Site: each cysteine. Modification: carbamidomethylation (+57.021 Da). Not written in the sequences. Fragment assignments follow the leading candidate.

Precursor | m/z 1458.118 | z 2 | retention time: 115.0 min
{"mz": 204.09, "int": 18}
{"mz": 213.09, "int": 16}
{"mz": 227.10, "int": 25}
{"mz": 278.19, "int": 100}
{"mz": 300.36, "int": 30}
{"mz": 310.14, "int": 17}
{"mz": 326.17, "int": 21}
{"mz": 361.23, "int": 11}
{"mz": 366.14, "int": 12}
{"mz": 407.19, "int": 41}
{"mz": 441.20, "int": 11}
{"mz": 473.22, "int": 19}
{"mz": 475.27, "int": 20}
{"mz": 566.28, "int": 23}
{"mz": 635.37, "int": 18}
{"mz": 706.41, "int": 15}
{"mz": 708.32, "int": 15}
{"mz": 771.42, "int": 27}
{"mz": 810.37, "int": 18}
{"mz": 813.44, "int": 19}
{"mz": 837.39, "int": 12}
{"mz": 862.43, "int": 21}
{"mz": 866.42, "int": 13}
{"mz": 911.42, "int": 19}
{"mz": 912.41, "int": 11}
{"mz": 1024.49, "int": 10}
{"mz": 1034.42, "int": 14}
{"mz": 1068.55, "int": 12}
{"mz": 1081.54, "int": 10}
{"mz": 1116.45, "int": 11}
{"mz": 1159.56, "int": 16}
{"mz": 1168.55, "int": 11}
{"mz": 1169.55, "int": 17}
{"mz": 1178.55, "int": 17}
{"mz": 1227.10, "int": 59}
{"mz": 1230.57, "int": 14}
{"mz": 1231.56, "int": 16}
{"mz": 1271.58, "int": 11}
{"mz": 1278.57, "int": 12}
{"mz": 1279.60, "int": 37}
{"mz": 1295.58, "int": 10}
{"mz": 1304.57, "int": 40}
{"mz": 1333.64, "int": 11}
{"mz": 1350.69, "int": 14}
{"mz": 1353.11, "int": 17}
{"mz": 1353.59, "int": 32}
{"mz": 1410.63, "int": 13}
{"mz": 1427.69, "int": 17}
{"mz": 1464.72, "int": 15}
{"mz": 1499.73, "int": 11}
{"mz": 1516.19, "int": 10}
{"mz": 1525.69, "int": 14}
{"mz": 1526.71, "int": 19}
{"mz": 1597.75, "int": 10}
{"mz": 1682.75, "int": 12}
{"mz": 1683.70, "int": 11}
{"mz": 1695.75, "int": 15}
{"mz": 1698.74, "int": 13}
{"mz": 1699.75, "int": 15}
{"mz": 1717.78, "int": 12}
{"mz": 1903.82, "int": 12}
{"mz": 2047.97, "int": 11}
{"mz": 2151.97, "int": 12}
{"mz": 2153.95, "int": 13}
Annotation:
y2 +PR(+6.02): 278.19
y6: 810.37
y7 +T: 911.42
y8 +I: 1024.49
y10 +SG: 1168.55
y14: 1525.69
y3-H3PO4: 361.23
y3-H2O: 441.20
y7-H3PO4: 813.44
y18-H2O^2: 912.41
y10 M+1: 1169.55
y14 M+1: 1526.71
Top hit: NLCNDDGGGGGGSGTAGGGWSGITGFFT(+79.97)PR(+6.02)
ID confidence: very likely, 90%
Close rivals: -
Mods: phosphorylation on T28 and a heavy SILAC label on R30; Formula: C112[13C]6H174N37O46PS; Calculated monoisotopic mass: 2914.2073 Da; Intensity explained: 22%; Backbone bonds with an ion: 6 of 29; Organism: Homo sapiens; Neutral mass: 2914.221 Da; Order not shown by the fragments: N1-A16, G17-W20, S21-G22, G25-T28, P29-R30

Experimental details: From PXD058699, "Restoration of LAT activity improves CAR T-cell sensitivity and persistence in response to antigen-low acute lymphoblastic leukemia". The analysed material came from Homo sapiens. Conditions of this sample: strain: Jurkat (CD22BBz CAR clone) co-incubated with NALM6; material: cells; time: 15 min co-incubation; extract: phosphopeptides (TiO2 and Fe-NTA enrichment); fraction: high pH fraction 11. Proteins were digested with trypsin. MS instrument: Q Exactive HF-X | fragmentation: HCD.